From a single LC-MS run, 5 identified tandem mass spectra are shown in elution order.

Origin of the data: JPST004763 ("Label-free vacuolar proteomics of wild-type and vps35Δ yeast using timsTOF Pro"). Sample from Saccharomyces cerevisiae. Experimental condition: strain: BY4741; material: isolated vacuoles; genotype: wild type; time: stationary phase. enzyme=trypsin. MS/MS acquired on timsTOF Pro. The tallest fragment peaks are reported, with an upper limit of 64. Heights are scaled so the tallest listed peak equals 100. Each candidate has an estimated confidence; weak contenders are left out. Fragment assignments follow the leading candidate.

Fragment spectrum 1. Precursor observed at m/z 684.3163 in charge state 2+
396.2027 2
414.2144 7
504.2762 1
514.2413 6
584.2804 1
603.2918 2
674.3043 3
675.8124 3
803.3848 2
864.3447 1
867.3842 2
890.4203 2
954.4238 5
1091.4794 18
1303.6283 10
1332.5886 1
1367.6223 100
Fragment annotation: b(3)-H2O at 396.2027, b(3) at 414.2144, y(4) at 504.2762, b(5)-H2O at 584.2804, parent-NH3++ at 675.8124, y(7)-CH4SO at 803.3848, b(7) at 864.3447, y(7) at 867.3842, y(8)-CH4SO at 890.4203, y(8) at 954.4238, y(9) at 1091.4794, parent at 1367.6223
Match: YIHSTM[+15.9949]DTLDR, 90%
Mass error: -0.5 ppm | Explained intensity: 87% | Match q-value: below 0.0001

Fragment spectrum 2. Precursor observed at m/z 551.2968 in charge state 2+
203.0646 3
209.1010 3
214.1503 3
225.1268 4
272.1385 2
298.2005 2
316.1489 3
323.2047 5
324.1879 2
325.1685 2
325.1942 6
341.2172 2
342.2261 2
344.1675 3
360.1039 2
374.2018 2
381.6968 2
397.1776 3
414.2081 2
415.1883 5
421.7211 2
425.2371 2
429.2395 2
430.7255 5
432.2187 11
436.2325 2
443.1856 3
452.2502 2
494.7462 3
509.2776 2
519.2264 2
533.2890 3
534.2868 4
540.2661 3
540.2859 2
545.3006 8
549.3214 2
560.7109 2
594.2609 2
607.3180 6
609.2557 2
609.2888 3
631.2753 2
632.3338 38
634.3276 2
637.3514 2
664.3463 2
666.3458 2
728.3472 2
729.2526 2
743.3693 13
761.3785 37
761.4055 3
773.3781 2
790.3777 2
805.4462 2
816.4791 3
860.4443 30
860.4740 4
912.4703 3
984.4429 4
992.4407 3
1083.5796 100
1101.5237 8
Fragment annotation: int(VES) at 316.1489, b(3)-H2O at 323.2047, b(3)-NH3 at 324.1879, b(3) at 341.2172, y(3)-H2O at 414.2081, y(3)-NH3 at 415.1883, y(7)-H2O++ at 421.7211, y(7)++ at 430.7255, y(3) at 432.2187, b(4)-H2O at 452.2502, b(5)-NH3 at 540.2661, y(4) at 545.3006, y(5) at 632.3338, y(6)-H2O at 743.3693, y(6) at 761.3785, y(7) at 860.4443
Match: QLVESLQER, 99%
Mass error: -3.2 ppm | Explained intensity: 42% | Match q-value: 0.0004

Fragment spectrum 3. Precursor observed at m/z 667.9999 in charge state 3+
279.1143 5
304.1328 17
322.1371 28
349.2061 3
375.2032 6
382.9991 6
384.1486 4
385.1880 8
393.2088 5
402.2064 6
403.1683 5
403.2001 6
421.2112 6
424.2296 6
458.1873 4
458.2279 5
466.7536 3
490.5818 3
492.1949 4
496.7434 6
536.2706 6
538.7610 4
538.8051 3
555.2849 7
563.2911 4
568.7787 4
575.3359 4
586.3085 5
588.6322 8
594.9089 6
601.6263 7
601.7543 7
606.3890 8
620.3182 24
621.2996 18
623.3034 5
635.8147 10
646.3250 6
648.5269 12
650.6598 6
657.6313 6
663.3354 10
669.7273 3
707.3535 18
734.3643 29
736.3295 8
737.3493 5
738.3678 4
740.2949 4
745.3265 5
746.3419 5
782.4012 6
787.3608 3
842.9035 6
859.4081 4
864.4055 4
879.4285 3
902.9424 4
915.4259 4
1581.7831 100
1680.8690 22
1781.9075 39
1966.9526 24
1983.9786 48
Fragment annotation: b(3)-H2O at 304.1328, b(3) at 322.1371, y(3) at 349.2061, b(4)-H2O at 403.2001, b(4) at 421.2112, y(8)++ at 424.2296, y(10)++ at 538.7610, y(11)-H2O++ at 586.3085, y(6) at 620.3182, int(PAHSLD) at 621.2996, y(13)++ at 707.3535, y(7) at 734.3643, y(15)-H2O++ at 782.4012, y(15) at 1581.7831, y(16) at 1680.8690, y(17) at 1781.9075
Match: GYTVPAHSLDNINGVDTTK, 99%
Mass error: -1.2 ppm | Explained intensity: 51% | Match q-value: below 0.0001

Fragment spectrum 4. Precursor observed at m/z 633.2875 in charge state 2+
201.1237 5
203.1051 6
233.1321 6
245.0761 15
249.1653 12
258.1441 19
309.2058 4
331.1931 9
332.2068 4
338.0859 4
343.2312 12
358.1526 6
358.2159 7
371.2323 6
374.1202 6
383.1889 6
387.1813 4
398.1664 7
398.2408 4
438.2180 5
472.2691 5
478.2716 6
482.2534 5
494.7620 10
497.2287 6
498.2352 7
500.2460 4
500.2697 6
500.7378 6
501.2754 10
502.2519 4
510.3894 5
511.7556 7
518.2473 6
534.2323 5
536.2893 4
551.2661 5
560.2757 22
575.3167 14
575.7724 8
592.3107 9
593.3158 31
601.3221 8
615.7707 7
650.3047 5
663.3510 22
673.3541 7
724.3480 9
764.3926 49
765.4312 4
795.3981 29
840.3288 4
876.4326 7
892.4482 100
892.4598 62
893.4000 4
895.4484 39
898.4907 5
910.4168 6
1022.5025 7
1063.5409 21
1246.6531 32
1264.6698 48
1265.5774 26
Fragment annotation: b(2) at 245.0761, y(3) at 331.1931, b(3) at 374.1202, y(8)-NH3++ at 438.2180, y(4) at 478.2716, y(9)-H2O++ at 502.2519, y(5) at 575.3167, y(10)++ at 575.7724, y(7) at 795.3981, y(8) at 892.4598
Match: DEEPYGPFSPK, 99%
Mass error: -0.6 ppm | Explained intensity: 19% | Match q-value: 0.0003

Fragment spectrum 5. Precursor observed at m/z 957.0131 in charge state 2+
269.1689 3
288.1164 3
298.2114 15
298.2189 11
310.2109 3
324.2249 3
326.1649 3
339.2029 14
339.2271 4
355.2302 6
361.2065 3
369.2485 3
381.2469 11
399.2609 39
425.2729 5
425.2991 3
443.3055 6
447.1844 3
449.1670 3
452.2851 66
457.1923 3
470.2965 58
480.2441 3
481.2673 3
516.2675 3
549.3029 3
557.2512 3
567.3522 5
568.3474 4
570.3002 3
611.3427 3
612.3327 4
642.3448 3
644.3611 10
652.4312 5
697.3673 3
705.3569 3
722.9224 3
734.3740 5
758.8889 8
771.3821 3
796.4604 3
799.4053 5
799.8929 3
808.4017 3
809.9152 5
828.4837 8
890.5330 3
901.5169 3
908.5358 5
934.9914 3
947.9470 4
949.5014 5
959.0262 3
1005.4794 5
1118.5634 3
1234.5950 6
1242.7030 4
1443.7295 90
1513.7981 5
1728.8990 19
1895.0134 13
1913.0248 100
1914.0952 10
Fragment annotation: b(3) at 298.2114, y(3) at 361.2065, b(4)-H2O at 381.2469, b(4) at 399.2609, b(5)-H2O at 452.2851, b(5) at 470.2965, b(6) at 567.3522, y(15)-H2O++ at 799.4053, y(15)-NH3++ at 799.8929, y(15)++ at 808.4017, b(9)-H2O at 890.5330, b(9) at 908.5358, y(9) at 1005.4794, y(10) at 1118.5634, y(13) at 1443.7295, y(16) at 1728.8990, parent at 1913.0248
Match: ALLTAPIDLENNSSIVDK, 90%
Mass error: -1.9 ppm | Explained intensity: 67% | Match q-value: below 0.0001